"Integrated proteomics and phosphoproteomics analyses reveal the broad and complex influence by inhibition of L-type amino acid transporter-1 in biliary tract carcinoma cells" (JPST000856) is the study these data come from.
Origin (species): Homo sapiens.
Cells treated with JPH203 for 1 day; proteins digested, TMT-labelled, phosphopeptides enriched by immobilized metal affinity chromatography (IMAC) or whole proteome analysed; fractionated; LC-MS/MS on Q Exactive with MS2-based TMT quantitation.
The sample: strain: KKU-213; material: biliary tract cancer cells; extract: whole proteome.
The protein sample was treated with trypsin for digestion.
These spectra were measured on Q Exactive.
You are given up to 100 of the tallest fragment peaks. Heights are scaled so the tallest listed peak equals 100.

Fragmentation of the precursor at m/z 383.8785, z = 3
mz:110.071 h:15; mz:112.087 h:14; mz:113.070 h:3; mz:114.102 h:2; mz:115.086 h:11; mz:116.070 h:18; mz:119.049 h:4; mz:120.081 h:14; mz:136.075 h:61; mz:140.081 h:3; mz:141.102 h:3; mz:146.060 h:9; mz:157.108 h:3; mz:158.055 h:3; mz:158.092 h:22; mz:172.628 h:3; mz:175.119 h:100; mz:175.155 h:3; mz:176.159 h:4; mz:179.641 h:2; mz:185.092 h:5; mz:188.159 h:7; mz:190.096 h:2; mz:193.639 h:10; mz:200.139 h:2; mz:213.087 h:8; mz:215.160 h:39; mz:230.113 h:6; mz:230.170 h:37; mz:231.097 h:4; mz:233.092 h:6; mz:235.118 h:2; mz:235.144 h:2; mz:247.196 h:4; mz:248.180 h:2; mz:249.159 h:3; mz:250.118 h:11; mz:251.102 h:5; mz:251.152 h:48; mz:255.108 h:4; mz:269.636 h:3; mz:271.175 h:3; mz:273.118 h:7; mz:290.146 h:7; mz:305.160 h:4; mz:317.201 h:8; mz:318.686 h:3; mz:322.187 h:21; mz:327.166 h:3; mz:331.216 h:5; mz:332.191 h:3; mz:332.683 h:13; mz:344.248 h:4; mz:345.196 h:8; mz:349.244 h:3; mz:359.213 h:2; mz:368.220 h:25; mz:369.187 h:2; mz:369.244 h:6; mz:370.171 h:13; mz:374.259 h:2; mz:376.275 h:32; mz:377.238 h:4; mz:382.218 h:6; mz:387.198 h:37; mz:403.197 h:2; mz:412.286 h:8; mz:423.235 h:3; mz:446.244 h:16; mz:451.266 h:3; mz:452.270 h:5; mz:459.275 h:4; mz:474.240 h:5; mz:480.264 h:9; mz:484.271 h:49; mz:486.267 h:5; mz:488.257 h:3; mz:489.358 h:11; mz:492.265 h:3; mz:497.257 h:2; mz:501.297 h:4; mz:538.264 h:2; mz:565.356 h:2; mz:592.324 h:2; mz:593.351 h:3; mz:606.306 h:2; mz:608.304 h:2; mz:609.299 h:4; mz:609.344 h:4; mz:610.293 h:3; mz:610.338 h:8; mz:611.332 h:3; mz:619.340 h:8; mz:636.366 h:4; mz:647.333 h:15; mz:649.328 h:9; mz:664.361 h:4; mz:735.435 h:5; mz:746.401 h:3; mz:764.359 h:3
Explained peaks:
| m/z | ion |
|---|---|
| 112.087 | imm. R-17 |
| 136.075 | imm. Y |
| 157.108 | y1-18 |
| 158.092 | y1-17 |
| 175.119 | y1 |
| 185.092 | int PD-28 |
| 193.639 | b1^2 |
| 213.087 | int PD |
| 230.170 | tag ion |
| 251.152 | b2^2 |
| 273.118 | y2-17 |
| 290.146 | y2 |
| 332.683 | b3^2 |
| 369.187 | y3-18 |
| 370.171 | y3-17 |
| 382.218 | b4^2 |
| 387.198 | y3 |
| 484.271 | b2-17 |
| 486.267 | y4 |
| 488.257 | b6^2 |
| 501.297 | b2 |
| 636.366 | a3 |
| 647.333 | b3-17 |
| 649.328 | y5 |
| 664.361 | b3 |
| 746.401 | b4-17 |
| 764.359 | y6 |
Peptide candidates: {"[+229.1629]-RDYVPDR": 0.99}
Mods: a TMT 6/10/11-plex tag on the N-terminus
Chemical formula: C47[13C]4H81N14[15N]O15
Theoretical neutral mass: 1148.6141 Da
Source protein: YLP motif-containing protein 1 (YLPM1, P49750)
Location: 1387-1393
Taxon: Homo sapiens
Measured neutral mass: 1148.614 Da
Order taken from the database: none